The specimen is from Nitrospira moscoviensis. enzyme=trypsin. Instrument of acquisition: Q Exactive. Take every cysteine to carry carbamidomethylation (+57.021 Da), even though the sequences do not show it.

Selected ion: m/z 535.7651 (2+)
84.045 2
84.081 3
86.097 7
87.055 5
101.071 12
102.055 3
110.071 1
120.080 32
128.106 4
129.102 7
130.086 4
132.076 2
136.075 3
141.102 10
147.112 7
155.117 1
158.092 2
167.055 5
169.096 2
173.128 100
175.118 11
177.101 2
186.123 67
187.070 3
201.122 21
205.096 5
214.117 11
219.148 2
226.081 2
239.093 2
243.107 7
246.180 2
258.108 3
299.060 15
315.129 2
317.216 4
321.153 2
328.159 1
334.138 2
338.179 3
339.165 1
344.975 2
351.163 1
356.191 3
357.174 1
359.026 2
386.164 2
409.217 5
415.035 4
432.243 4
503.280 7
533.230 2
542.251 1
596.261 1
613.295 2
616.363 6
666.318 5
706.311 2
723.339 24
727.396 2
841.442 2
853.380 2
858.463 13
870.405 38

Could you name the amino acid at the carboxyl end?
R, arginine.

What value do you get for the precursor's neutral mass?
Result 1069.516 Da; calc: (m/z − 1.00728) × 2.

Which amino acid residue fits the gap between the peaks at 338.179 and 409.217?
The match is alanine (A): gap 71.038, residue mass 71.037.

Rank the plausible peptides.
TVFGEQAYR
Match probability: 99%

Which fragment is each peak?
a2 173.128
y7 870.405
imm F 120.080
y6 723.339
b2 201.122
imm Q 101.071
y1 175.118
internal FG 205.096
y3 409.217
y5 666.318
y2 338.179
imm Y 136.075
internal GE 187.070
internal EQ 258.108
imm E 102.055
internal FGE 334.138
internal GEQ 315.129
internal FG-CO 177.101
imm E-H2O 84.045
y2-NH3 321.153
y7-NH3 853.380
y1-NH3 158.092
internal GEQA 386.164
y6-NH3 706.311

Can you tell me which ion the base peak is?
The ion a2 accounts for m/z 173.128: the first 2 residues (TV), charge 1+, minus CO.

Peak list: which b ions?
b2.